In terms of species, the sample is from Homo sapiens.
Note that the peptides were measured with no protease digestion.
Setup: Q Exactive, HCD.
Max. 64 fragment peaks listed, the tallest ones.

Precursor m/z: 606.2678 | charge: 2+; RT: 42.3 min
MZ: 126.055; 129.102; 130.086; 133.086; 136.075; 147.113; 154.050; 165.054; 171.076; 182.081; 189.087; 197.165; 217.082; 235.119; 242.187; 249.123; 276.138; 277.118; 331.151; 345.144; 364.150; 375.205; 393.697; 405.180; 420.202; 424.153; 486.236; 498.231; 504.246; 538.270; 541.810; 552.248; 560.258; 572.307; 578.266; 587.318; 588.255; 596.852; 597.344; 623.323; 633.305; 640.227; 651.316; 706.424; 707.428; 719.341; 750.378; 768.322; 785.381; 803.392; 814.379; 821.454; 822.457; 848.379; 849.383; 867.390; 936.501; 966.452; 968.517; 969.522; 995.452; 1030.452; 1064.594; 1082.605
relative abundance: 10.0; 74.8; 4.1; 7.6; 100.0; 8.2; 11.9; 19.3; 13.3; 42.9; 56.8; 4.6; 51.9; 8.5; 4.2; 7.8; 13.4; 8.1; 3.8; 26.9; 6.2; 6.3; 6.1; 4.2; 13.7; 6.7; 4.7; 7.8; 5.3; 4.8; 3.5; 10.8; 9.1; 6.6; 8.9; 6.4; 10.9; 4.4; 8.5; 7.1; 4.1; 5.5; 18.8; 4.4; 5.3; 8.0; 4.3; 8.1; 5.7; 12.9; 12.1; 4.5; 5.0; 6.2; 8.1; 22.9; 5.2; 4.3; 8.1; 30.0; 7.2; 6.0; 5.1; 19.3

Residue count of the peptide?
Number of residues: 9.

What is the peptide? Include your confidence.
SEFEM(+15.99)KVYY
How sure: confident

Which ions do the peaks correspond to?
182.081 = y(1), 345.144 = y(2), 572.307 = y(4), 719.341 = y(5), 848.379 = y(6), 995.452 = y(7), 498.231 = y(7)^2, 217.082 = b(2), 364.150 = b(3), 640.227 = b(5), 768.322 = b(6), 867.390 = b(7), 1030.452 = b(8), 803.392 = b(7)-CH4SO, 849.383 = b(7)-H2O, 966.452 = b(8)-CH4SO, 189.087 = a(2), 249.123 = internal-EF-CO, 276.138 = internal-M(+15.99)K, 277.118 = internal-EF, 375.205 = internal-M(+15.99)KV, 405.180 = internal-EM(+15.99)K, 424.153 = internal-FEM(+15.99), 504.246 = internal-EM(+15.99)KV, 538.270 = internal-M(+15.99)KVY, 552.248 = internal-FEM(+15.99)K, 136.075 = Y immonium

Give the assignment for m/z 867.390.
mz=867.390; ion=b(7); description=the first 7 residues (SEFEMKV), charge 1+

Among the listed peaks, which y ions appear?
y1, y2, y4, y5, y6 and y7.

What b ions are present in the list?
b2, b3, b5, b6, b7 and b8.